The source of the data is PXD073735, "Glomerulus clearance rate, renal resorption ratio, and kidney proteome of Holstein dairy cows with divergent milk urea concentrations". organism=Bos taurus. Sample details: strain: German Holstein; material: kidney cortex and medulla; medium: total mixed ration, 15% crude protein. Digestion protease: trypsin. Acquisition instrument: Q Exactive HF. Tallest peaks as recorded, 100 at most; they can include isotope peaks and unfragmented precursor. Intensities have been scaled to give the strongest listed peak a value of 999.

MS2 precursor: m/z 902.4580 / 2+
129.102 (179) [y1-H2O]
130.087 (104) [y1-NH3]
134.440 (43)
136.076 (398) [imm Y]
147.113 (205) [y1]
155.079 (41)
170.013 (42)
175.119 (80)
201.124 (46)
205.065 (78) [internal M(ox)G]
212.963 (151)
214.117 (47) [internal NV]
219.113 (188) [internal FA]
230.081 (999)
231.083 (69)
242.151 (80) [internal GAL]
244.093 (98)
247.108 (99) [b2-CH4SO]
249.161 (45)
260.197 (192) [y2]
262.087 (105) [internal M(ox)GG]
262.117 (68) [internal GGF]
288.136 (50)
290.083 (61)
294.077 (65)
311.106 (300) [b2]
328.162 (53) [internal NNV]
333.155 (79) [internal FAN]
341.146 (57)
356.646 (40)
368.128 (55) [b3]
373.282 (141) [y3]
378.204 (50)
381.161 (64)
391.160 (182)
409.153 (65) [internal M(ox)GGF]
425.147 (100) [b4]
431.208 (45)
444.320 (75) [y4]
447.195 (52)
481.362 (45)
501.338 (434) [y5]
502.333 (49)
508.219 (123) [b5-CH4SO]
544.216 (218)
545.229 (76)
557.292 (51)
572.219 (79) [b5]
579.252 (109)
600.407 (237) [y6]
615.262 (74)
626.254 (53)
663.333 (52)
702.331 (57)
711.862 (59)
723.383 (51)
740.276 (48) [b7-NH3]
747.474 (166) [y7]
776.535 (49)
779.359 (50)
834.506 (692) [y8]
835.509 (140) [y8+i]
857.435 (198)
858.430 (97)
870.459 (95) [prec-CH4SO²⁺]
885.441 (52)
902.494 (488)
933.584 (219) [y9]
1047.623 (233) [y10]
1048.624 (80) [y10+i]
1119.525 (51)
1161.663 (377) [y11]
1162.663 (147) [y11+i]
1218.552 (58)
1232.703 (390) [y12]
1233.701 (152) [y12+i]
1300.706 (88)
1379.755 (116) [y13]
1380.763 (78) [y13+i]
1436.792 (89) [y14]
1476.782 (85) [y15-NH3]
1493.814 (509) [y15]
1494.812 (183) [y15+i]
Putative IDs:
- YM(ox)GGFANNVSFVGALLK (confident)
Modifications: oxidation on M2
Elemental formula: C83H126N20O23S
Precursor mass error: -0.6 ppm
Intensity explained: 63%
Bond coverage: 15 of 16
Protein's organism: Bos taurus
Measured neutral mass: 1802.901 Da
Residues the ladder does not order: Y1-M2